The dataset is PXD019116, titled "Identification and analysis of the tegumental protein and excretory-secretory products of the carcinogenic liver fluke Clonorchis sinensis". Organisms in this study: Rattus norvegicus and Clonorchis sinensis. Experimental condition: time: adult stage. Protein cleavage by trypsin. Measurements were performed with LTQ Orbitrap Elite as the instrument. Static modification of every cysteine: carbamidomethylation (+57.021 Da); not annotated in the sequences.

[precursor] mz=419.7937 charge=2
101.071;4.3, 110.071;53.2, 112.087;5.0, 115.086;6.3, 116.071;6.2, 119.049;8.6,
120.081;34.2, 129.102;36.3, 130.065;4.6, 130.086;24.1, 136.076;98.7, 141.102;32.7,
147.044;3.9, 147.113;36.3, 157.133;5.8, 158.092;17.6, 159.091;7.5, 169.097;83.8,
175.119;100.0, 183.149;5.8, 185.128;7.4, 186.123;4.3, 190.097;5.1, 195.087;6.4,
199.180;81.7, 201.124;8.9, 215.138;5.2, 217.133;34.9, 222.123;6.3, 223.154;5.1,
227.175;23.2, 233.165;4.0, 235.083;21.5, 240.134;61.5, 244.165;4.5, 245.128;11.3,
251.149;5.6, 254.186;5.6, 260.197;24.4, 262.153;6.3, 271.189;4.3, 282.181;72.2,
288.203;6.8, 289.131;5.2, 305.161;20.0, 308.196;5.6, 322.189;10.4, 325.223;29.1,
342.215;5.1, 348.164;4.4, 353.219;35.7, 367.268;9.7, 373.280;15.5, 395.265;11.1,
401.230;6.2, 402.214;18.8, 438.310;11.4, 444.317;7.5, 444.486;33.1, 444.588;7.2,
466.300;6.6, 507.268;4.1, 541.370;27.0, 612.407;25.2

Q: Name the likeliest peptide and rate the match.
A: IIAPALLK (99%)

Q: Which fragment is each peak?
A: 147.113 [y1] | 260.197 [y2] | 373.280 [y3] | 444.317 [y4] | 541.370 [y5] | 271.189 [y5^2+] | 612.407 [y6] | 227.175 [b2] | 395.265 [b4] | 466.300 [b5] | 129.102 [y1-H2O] | 130.086 [y1-NH3] | 199.180 [a2] | 367.268 [a4] | 438.310 [a5] | 240.134 [int. APA] | 282.181 [int. IAP] | 353.219 [int. IAPA]

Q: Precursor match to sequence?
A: Calculated m/z 419.7917 implies an error of +4.9 ppm.

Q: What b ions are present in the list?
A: b2, b4 and b5.

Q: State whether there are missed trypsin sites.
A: No missed cleavages.

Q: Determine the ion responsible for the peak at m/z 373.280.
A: m/z 373.280 represents y3, namely the last 3 residues (LLK), charge 1+.